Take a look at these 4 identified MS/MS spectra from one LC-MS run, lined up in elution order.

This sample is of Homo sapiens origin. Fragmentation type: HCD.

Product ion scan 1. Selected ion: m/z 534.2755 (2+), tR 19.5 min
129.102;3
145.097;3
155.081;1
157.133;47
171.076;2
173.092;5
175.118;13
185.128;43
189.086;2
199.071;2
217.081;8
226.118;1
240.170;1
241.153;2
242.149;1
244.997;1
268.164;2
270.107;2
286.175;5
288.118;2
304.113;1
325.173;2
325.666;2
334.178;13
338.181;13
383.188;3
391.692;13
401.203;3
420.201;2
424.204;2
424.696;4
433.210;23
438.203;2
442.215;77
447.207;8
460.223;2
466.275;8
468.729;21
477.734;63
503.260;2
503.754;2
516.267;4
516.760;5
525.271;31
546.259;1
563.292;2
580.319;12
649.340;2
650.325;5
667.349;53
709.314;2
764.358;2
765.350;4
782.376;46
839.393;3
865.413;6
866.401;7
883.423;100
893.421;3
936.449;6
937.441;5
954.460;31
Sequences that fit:
1. LATDSNKYR, probability 99%
Peaks accounted for:
mz,ion
145.097,int(AT-CO)
155.081,int(AT-H2O)
157.133,a2
173.092,int(AT)
175.118,y1
185.128,b2
189.086,int(TD-CO)
199.071,int(TD-H2O)
217.081,int(TD)
268.164,b3-H2O
270.107,int(ATD-H2O)
286.175,b3
288.118,int(ATD)
304.113,int(TDS)
325.173,y5-H2O(2+)
325.666,y5-NH3(2+)
334.178,y5(2+)
338.181,y2
383.188,b4-H2O
391.692,y6(2+)
401.203,b4
433.210,y7-H2O(2+)
442.215,y7(2+)
466.275,y3
468.729,y8-H2O(2+)
477.734,y8(2+)
525.271,p-H2O(2+)
563.292,y4-NH3
580.319,y4
649.340,y5-H2O
650.325,y5-NH3
667.349,y5
764.358,y6-H2O
765.350,y6-NH3
782.376,y6
865.413,y7-H2O
866.401,y7-NH3
883.423,y7
936.449,y8-H2O
937.441,y8-NH3
954.460,y8

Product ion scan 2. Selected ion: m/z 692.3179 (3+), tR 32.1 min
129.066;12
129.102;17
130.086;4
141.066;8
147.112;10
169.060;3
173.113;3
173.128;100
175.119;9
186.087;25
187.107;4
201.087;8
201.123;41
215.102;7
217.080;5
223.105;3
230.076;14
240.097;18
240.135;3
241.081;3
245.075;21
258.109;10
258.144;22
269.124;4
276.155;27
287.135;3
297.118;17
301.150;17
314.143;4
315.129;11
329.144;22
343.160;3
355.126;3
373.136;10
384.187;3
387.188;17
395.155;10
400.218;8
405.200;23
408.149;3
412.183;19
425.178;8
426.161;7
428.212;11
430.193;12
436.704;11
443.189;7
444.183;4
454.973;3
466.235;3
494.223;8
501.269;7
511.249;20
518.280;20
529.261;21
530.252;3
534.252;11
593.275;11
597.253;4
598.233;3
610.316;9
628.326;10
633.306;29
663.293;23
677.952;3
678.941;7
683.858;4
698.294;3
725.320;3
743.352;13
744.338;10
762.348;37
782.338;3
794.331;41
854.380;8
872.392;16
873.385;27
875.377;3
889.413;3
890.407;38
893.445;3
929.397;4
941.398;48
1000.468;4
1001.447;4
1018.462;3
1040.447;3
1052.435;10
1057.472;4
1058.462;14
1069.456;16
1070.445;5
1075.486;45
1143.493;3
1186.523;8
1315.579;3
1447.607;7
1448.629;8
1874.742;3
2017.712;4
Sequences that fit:
1. SLGGDVVDEQGQQEDLEEK, probability 99%
Peaks accounted for:
mz,ion
129.102,y1-H2O
130.086,y1-NH3
147.112,y1
173.128,a2
186.087,int(QG)
187.107,int(DV-CO)
201.123,b2
215.102,int(DV)
217.080,int(DE-CO)
230.076,int(GGD)
240.097,int(EQ-H2O)
240.135,b3-H2O
245.075,int(DE)
258.109,int(EQ)
258.144,b3
276.155,y2
297.118,int(EQG-H2O)
314.143,int(QGQ)
315.129,int(EQG)
329.144,int(GGDV)
343.160,int(LGGD)
355.126,int(DEQ-H2O)
373.136,int(DEQ)
387.188,y3-H2O
405.200,y3
412.183,b5-H2O
430.193,b5
436.704,y7-H2O(2+)
443.189,int(EQGQ)
501.269,a6
511.249,b6-H2O
518.280,y4
529.261,b6
593.275,y10-H2O(2+)
610.316,b7-H2O
628.326,b7
633.306,y5
743.352,b8
744.338,y6-H2O
762.348,y6
854.380,b9-H2O
872.392,b9
873.385,y7-NH3
890.407,y7
929.397,y17-NH3(2+)
1001.447,y8-NH3
1018.462,y8
1040.447,b11-NH3
1057.472,b11
1058.462,y9-NH3
1075.486,y9
1186.523,y10-NH3
1447.607,y12

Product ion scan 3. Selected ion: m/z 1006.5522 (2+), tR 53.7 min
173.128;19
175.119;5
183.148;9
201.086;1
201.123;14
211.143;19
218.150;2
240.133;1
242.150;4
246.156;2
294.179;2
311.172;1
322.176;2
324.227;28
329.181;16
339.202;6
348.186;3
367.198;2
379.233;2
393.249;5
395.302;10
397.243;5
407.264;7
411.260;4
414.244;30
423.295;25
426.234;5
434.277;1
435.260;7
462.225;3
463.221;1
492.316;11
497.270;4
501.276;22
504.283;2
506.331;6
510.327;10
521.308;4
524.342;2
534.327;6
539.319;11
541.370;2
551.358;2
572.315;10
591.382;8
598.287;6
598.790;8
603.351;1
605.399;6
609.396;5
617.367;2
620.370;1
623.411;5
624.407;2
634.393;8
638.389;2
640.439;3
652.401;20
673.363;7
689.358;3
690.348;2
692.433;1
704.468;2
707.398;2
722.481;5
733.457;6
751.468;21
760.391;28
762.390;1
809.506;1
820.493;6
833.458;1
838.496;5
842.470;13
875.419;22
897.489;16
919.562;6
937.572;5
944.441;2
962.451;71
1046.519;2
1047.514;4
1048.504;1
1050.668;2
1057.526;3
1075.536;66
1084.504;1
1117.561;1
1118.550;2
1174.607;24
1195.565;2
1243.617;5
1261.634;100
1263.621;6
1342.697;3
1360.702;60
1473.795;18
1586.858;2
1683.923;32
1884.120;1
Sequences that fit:
1. SLQPLLVSVLSDSTASPAAR, probability 99%
Peaks accounted for:
mz,ion
173.128,a2
175.119,y1
183.148,int(PL-CO)
201.123,b2
211.143,int(PL)
240.133,int(PAA)
242.150,int(LQ)
246.156,y2
311.172,b3-H2O
324.227,int(PLL)
329.181,b3
339.202,int(LQP)
414.244,y4
423.295,int(PLLV)
426.234,b4
501.276,y5
510.327,int(PLLVS)
521.308,b5-H2O
539.319,b5
572.315,y6
609.396,int(PLLVSV)
624.407,a6
634.393,b6-H2O
652.401,b6
673.363,y7
733.457,b7-H2O
751.468,b7
760.391,y8
820.493,b8-H2O
833.458,y17-H2O(2+)
838.496,b8
842.470,y17(2+)
875.419,y9
897.489,y18-H2O(2+)
919.562,b9-H2O
937.572,b9
944.441,y10-H2O
962.451,y10
1057.526,y11-H2O
1075.536,y11
1174.607,y12
1243.617,y13-H2O
1261.634,y13
1342.697,y14-H2O
1360.702,y14
1473.795,y15
1586.858,y16
1683.923,y17

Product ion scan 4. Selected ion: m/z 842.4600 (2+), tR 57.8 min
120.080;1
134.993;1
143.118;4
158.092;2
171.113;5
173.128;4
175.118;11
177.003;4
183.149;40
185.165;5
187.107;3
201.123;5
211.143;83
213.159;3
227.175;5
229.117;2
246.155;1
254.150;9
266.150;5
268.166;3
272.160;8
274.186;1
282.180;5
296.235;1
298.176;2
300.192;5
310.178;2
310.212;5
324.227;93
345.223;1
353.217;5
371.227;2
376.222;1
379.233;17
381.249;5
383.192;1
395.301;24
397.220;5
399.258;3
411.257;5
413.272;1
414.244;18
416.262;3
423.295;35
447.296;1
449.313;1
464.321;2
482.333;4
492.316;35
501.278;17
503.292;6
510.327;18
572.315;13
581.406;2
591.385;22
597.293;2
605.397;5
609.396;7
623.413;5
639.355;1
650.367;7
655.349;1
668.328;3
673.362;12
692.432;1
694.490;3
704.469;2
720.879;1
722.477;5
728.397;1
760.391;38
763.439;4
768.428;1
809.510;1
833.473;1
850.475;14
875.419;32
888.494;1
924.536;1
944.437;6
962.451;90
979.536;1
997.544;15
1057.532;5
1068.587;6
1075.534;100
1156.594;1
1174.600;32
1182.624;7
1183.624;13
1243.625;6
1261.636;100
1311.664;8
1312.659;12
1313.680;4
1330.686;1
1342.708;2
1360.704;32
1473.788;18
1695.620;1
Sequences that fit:
1. PLLVSVLSDSTASPAAR, probability 90%
Peaks accounted for:
mz,ion
158.092,y1-NH3
173.128,int(LS-CO)
175.118,y1
183.149,a2
185.165,int(LV-CO)
187.107,int(VS)
201.123,int(LS)
211.143,b2
213.159,int(LV)
227.175,int(LL)
246.155,y2
282.180,int(LVS-H2O)
296.235,a3
300.192,int(LVS)
324.227,b3
395.301,a4
397.220,y4-NH3
399.258,int(LVSV)
413.272,int(LLVS)
414.244,y4
423.295,b4
482.333,a5
492.316,b5-H2O
501.278,y5
510.327,b5
572.315,y6
591.385,b6-H2O
609.396,b6
655.349,y7-H2O
673.362,y7
704.469,b7-H2O
722.477,b7
728.397,y15-H2O(2+)
760.391,y8
809.510,b8
875.419,y9
924.536,b9
944.437,y10-H2O
962.451,y10
1057.532,y11-H2O
1075.534,y11
1156.594,y12-H2O
1174.600,y12
1243.625,y13-H2O
1261.636,y13
1360.704,y14
1473.788,y15